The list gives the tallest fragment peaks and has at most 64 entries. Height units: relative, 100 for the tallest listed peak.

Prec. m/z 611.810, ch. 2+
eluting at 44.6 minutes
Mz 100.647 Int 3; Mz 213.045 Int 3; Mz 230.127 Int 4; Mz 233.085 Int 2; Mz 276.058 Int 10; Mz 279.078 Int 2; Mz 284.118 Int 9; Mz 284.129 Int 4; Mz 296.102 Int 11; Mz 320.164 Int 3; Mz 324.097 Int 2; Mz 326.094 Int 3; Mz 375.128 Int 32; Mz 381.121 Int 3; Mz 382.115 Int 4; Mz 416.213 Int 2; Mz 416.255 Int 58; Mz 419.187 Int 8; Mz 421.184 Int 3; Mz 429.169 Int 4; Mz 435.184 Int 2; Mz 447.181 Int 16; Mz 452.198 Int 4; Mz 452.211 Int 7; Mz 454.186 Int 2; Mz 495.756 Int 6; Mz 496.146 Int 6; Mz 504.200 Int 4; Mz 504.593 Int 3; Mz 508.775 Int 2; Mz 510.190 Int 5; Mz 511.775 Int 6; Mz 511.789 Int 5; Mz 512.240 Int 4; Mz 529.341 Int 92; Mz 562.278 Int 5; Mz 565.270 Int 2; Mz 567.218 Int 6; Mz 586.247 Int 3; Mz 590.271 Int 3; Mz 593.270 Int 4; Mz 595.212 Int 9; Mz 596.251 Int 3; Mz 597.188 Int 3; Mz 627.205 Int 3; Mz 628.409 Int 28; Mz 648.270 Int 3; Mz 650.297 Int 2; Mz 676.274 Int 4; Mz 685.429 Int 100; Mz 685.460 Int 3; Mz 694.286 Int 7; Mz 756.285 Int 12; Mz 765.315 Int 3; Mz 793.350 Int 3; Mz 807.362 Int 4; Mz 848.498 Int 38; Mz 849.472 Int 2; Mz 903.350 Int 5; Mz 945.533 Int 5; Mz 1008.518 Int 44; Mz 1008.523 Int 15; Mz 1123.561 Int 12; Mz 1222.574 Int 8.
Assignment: VDC[Carbamidomethyl]YGVLGIAR 0.99
PTMs: carbamidomethylation on C3; Chemical formula: C53H87N15O16S; Intensity explained: 65%; Measured neutral mass: 1221.605 Da
Ion assignments: 296.102 internal-C[Carbamidomethyl]Y-CO, 324.097 internal-C[Carbamidomethyl]Y, 375.128 b3, 381.121 internal-C[Carbamidomethyl]YG, 416.255 y4, 496.146 internal-DC[Carbamidomethyl]YG, 529.341 y5, 562.278 y10 2+, 567.218 a5, 595.212 b5, 628.409 y6, 676.274 b6-H2O, 685.429 y7, 694.286 b6, 807.362 b7, 848.498 y8, 1008.523 y9, 1123.561 y10

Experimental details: Enzyme: trypsin.